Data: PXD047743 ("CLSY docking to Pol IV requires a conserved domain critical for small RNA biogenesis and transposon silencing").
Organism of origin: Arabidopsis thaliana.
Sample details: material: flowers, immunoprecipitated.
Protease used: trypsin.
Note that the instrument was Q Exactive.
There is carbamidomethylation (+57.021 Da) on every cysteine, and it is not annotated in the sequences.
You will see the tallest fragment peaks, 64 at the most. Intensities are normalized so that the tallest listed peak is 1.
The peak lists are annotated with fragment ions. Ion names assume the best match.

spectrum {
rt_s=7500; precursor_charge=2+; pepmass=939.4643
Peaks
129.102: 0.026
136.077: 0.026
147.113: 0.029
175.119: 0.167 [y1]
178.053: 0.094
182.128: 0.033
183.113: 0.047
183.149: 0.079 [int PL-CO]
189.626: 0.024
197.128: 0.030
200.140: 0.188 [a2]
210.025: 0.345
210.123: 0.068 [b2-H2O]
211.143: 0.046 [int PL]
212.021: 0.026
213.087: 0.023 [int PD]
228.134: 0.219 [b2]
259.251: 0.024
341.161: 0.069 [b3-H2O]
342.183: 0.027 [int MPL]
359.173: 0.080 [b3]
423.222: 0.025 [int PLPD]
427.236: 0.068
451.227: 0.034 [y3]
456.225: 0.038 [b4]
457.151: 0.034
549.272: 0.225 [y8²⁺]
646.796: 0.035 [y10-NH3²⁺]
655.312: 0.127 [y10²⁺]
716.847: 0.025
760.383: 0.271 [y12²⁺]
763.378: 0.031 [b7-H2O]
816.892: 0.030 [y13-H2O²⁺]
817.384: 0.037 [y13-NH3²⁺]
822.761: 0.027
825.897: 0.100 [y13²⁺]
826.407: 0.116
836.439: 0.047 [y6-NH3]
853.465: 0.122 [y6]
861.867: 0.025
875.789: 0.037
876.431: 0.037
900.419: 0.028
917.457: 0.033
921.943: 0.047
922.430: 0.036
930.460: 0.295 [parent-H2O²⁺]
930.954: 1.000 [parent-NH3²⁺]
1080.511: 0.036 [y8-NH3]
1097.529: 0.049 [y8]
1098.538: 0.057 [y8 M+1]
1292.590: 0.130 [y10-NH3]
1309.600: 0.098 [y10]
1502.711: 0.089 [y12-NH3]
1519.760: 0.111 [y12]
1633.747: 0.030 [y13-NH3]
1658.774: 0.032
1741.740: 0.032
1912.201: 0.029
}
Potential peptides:
#1 QVMPLPDEDVFRFER	almost certain, 99%
Theoretical neutral mass: 1876.9142 Da; Share of listed intensity explained: 75%; Precursor neutral mass: 1876.914 Da